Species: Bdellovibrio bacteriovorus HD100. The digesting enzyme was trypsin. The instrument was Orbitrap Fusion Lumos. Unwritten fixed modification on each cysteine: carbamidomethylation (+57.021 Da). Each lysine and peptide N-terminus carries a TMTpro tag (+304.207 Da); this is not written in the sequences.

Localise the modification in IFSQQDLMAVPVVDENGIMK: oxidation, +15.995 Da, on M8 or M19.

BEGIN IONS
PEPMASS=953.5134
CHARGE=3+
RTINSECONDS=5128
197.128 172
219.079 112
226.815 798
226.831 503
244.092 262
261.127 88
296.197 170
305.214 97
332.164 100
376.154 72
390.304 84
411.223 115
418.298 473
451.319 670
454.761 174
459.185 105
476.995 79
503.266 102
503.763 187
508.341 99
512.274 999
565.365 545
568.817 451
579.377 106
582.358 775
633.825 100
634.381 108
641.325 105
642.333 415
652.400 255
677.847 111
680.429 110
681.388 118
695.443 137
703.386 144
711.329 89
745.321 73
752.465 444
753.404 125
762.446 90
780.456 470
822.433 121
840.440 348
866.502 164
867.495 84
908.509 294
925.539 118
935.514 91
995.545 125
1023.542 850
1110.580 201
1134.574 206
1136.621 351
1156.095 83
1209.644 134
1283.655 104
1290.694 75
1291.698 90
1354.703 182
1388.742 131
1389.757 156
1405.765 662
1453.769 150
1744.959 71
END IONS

The evidence from y2 at 582.358, y4 at 752.465 and y10 at 1405.765 fits M8 and not M19. Site assignment: M8 (IFSQQDLM[+15.9949]AVPVVDENGIMK).

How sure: confident
Marked peaks: 197.128 -> internal VP, 219.079 -> internal M[+15.9949]A, 244.092 -> internal QD, 261.127 -> internal LM[+15.9949], 296.197 -> internal VPV, 305.214 -> cleaved tag, 332.164 -> internal LM[+15.9949]A, 376.154 -> internal DLM[+15.9949], 390.304 -> a1, 411.223 -> internal PVVD, 418.298 -> b1, 451.319 -> y1, 459.185 -> internal SQQD, 565.365 -> b2, 582.358 -> y2, 634.381 -> b3-H2O, 652.400 -> b3, 695.443 -> y3, 703.386 -> y10 2+, 752.465 -> y4, 762.446 -> b4-H2O, 780.456 -> b4, 866.502 -> y5, 908.509 -> b5, 995.545 -> y6, 1023.542 -> b6, 1110.580 -> y7, 1136.621 -> b7, 1209.644 -> y8, 1283.655 -> b8, 1290.694 -> y9-H2O, 1291.698 -> y9-NH3, 1354.703 -> b9, 1388.742 -> y10-NH3, 1389.757 -> y10-NH3 isotope, 1405.765 -> y10, 1453.769 -> b10